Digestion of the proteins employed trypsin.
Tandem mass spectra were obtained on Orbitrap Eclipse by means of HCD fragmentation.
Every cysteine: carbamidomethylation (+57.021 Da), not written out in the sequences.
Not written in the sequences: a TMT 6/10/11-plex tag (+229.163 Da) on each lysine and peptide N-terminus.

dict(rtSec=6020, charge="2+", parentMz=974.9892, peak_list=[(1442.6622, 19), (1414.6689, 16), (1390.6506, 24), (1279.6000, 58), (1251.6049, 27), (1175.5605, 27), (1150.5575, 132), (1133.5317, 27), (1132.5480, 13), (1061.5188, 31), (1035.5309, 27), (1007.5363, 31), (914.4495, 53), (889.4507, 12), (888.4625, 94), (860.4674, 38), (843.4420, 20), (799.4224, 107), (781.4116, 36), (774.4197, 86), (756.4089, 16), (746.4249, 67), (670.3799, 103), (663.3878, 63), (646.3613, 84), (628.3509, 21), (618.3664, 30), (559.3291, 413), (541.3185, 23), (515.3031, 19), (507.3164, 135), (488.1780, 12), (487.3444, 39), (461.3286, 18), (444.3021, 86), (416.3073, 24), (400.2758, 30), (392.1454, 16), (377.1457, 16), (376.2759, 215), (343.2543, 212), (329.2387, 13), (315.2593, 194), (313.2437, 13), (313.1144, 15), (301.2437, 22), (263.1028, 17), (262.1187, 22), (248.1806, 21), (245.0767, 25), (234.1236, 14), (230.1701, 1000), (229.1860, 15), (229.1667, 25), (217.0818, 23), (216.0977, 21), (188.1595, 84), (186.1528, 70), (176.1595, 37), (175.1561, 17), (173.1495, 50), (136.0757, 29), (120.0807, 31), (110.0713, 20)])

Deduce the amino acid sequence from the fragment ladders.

Precursor (2+) at m/z 974.9892: neutral mass 1947.964 Da.

The y series is read from the C-terminus and starts from water plus a proton (19.018):
y1 376.2759: +357.2581 = K(+229.16)
y2 507.3164: +131.0405 = M
y3 670.3799: +163.0635 = Y
y4 799.4224: +129.0425 = E
y5 914.4495: +115.0271 = D
y6 1061.5188: +147.0693 = F
y7 1175.5605: +114.0417 = N
y9 1390.6506: +215.0901 = a mass that would fit N + T, or Q + S
Delta (MH+ - last y): 558.32 = a gap of unknown composition

In the b series, reading runs from the N-terminus and begins at a proton (1.007):
b1 343.2543: +342.2470 = L/I with the terminal +229.16
b2 444.3021: +101.0478 = T
b3 559.3291: +115.0270 = D
b4 646.3613: +87.0322 = S
b5 774.4197: +128.0584 = Q
b6 888.4625: +114.0428 = N
b7 1035.5309: +147.0684 = F
b8 1150.5575: +115.0266 = D
b9 1279.6000: +129.0425 = E
b10 1442.6622: +163.0622 = Y
The last b ion falls 488.30 short of MH+ minus water, which corresponds to a mass that would fit K(+229.16) + M

It matches LTDSQNFDEYMK, which is 1947.965 Da by calculation. These steps cannot tell L from I.

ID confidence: confident, 99%
Assignments: {"120.0807": "Imm-F", "136.0757": "Imm-Y", "216.0977": "int(SQ)", "217.0818": "int(TD)", "230.1701": "whole tag", "234.1236": "int(NF-CO)", "245.0767": "int(DE)", "262.1187": "int(NF)", "263.1028": "int(FD)", "315.2593": "a1+", "343.2543": "b1+", "376.2759": "y1+", "377.1457": "int(NFD)", "392.1454": "int(FDE)", "416.3073": "a2+", "444.3021": "b2+", "507.3164": "y2+", "541.3185": "b3-H2O+", "559.3291": "b3+", "618.3664": "a4+", "628.3509": "b4-H2O+", "646.3613": "b4+", "670.3799": "y3+", "746.4249": "a5+", "756.4089": "b5-H2O+", "774.4197": "b5+", "781.4116": "y4-H2O+", "799.4224": "y4+", "860.4674": "a6+", "888.4625": "b6+", "914.4495": "y5+", "1007.5363": "a7+", "1035.5309": "b7+", "1061.5188": "y6+", "1132.5480": "b8-H2O+", "1133.5317": "b8-NH3+", "1150.5575": "b8+", "1175.5605": "y7+", "1251.6049": "a9+", "1279.6000": "b9+", "1390.6506": "y9+", "1414.6689": "a10+", "1442.6622": "b10+"}